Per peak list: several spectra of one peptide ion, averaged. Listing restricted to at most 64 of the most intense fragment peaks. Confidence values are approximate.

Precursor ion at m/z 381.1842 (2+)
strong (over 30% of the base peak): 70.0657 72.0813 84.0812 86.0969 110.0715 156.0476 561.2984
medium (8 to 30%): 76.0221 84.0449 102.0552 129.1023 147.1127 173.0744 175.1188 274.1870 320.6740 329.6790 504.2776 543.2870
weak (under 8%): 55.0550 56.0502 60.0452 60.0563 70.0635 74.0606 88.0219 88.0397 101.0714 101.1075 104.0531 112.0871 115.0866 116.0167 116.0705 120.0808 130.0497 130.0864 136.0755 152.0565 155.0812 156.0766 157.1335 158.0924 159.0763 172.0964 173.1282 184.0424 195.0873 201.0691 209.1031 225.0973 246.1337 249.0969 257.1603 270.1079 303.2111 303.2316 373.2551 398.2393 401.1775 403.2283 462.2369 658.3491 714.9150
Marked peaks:
m/z 70.0657: imm(P)
m/z 72.0813: imm(V)
m/z 74.0606: imm(T)
m/z 76.0221: a1
m/z 84.0449: imm(E-H2O)
m/z 102.0552: imm(E)
m/z 112.0871: imm(R-NH3)
m/z 155.0812: int(PG)
m/z 158.0924: y1-NH3
m/z 159.0763: int(GT)
m/z 173.0744: a2
m/z 175.1188: y1
m/z 201.0691: b2
m/z 257.1603: y2-NH3
m/z 274.1870: y2
m/z 320.6740: y6-H2O++
m/z 329.6790: y6++
m/z 403.2283: y3
m/z 504.2776: y4
m/z 543.2870: y5-H2O
m/z 561.2984: y5
m/z 658.3491: y6
Matches:
* CPGTEVR (0.99)
PTMs: none | Formula: C30H52N10O11S | Calculated monoisotopic mass: 760.3538 Da | Intensity explained: 55% | Bond coverage: 6 of 6 | Source protein: Ketol-acid reductoisomerase (NADP(+)) (ilvC, P05793) | Position in protein: 156-162 | Order taken from the database: none

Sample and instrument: Organism of origin: Escherichia coli. The fragments were produced by HCD.